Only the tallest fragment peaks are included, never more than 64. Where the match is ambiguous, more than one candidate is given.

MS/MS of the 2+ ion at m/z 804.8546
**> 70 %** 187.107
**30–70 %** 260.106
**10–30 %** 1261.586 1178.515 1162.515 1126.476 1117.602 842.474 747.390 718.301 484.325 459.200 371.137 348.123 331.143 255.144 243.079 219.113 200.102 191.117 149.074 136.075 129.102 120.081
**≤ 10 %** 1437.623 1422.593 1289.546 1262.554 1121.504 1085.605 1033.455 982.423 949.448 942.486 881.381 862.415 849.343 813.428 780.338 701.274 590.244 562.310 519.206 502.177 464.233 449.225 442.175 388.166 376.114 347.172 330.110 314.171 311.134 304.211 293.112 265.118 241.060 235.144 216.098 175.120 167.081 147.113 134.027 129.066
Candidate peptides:
1. AFQYVETHGEVC(+58.01)PA (very likely)
Monoisotopic mass: 1607.6926 Da | Share of listed intensity explained: 29% | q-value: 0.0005 | Source protein: Thioredoxin-dependent peroxide reductase, mitochondrial (PRDX3, F7D6R2) | Species: Callithrix jacchus | Neutral mass: 1607.695 Da
Labelled peaks: 187.107 -> y2, 348.123 -> y3, 219.113 -> b2, 347.172 -> b3, 1162.515 -> b10, 1261.586 -> b11, 1422.593 -> b12, 330.110 -> y3-H2O, 191.117 -> a2, 120.081 -> imm F, 136.075 -> imm Y

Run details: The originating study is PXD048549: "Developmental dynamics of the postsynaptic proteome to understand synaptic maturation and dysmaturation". Organisms in this study: Callithrix jacchus and Mus musculus. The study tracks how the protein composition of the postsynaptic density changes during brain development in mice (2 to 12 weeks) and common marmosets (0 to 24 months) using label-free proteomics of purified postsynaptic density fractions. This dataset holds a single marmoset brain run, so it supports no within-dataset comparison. Experimental condition: health: normal; time: adult; extract: postsynaptic density fraction. Peptides were produced with trypsin as the protease. Instrument used: Q Exactive HF-X. Fragmentation used: HCD.